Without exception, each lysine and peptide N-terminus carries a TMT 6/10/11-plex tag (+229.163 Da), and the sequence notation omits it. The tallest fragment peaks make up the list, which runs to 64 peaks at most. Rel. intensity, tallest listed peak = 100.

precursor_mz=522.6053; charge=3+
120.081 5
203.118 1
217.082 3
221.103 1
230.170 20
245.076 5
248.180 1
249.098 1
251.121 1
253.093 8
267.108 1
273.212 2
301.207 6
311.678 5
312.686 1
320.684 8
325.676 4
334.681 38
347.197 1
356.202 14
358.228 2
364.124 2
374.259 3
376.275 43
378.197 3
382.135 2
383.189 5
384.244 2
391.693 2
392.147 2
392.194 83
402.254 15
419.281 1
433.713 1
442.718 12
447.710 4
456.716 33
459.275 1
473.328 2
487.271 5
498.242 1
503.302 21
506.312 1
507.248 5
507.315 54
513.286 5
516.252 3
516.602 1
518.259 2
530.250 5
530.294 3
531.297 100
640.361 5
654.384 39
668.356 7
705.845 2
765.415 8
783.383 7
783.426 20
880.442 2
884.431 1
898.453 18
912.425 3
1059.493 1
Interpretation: ATEHDEFMK
How sure: near certain
Mods: only the fixed ones
Molecular formula: C63[13C]8H110N14[15N]2O21S
Error: -1.3 ppm
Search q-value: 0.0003
From protein: Small ribosomal subunit protein uS9m (mRpS9, Q8SXF0)
Protein's organism: Drosophila melanogaster
Observed mass: 1564.794 Da
Order not fixed by the main ion series: none
Peak assignments: y1 = 376.28, y2 = 507.32, y3 = 654.38, y4 = 783.43, y5 = 898.45, y6++ = 518.26, b1 = 301.21, b2 = 402.25, b3 = 531.30, b4 = 668.36, b4++ = 334.68, b5 = 783.38, b5++ = 392.19, b6 = 912.43, b6++ = 456.72, b7 = 1059.49, b7++ = 530.25, y4-H2O = 765.42, y5-H2O = 880.44, b2-H2O = 384.24, b3-H2O = 513.29, b4-H2O++ = 325.68, b5-H2O++ = 383.19, b6-H2O++ = 447.71, a1 = 273.21, a2 = 374.26, a3 = 503.30, a4 = 640.36, a6 = 884.43, precursor-H2O+++ = 516.60, internal DE-CO = 217.08, internal DE = 245.08, internal EH-H2O = 249.10, internal HD = 253.09, internal EH = 267.11, internal EHD-H2O = 364.12, internal EHD = 382.14, internal DEF = 392.15, imm F = 120.08, cleaved tag = 230.17

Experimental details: This one is from Drosophila melanogaster. Sample conditions: run type: fraction series; strain: w1118; material: thorax (skeletal muscle), male; mixed conditions: age 1 week and 8 weeks; fraction: 3. Peptides were produced with trypsin as the protease. For these measurements the instrument was Orbitrap Fusion and fragmentation was done by HCD.